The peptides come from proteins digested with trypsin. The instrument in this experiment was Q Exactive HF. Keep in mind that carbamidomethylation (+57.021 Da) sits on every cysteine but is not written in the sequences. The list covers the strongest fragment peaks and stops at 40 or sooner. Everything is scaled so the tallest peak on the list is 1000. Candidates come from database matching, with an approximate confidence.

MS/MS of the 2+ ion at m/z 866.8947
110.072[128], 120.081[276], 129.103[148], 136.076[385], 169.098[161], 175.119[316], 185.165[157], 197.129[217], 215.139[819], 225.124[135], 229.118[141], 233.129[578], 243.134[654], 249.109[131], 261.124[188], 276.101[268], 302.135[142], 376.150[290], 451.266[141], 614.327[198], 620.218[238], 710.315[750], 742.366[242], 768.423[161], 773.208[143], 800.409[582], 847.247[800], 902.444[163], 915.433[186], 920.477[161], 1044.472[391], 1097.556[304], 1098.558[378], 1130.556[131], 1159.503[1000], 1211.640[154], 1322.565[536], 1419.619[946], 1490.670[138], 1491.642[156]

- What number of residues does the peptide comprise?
  13 residues in total.

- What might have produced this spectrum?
  1) ELAPYDEDWYYIR [99%]

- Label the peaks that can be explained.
  136.076 = Y immonium, 169.098 = internal AP, 175.119 = y1, 215.139 = a2, 225.124 = b2-H2O, 233.129 = internal PY-CO, 243.134 = b2, 261.124 = internal PY, 376.150 = internal PYD, 451.266 = y3, 614.327 = y4, 620.218 = internal PYDED, 710.315 = y10(2+), 800.409 = y5, 915.433 = y6, 1044.472 = y7, 1159.503 = y8, 1322.565 = y9, 1419.619 = y10, 1490.670 = y11

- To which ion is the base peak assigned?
  That's y8 at m/z 1159.503, in other words the last 8 residues (DEDWYYIR), charge 1+.

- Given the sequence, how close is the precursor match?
  Computed m/z 866.8963, giving -1.8 ppm error.

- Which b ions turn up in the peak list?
  b2.

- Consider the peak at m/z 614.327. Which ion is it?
  That's y4 at m/z 614.327, in other words the last 4 residues (YYIR), charge 1+.